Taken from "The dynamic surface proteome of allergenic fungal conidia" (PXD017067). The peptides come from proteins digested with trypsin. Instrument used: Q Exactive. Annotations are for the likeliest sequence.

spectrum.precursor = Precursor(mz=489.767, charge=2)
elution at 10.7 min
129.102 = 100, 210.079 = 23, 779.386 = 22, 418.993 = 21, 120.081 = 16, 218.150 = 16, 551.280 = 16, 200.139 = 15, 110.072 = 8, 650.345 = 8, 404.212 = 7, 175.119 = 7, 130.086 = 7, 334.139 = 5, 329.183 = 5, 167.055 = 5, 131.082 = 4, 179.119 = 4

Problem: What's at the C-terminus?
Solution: Lysine, i.e. K.

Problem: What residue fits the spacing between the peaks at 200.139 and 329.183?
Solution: Observed difference: 129.044. Matching residue: glutamate (E). Residue mass: 129.043.

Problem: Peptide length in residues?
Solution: The peptide is 9 residues long.

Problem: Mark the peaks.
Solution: 120.081 (imm F), 129.102 (y1-H2O), 130.086 (y1-NH3), 200.139 (b2), 218.150 (y2), 329.183 (b3), 334.139 (internal FGE), 404.212 (y4), 551.280 (y5), 650.345 (y6), 779.386 (y7)

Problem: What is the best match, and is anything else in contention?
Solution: AKEVFGEAK
Estimated confidence: 99%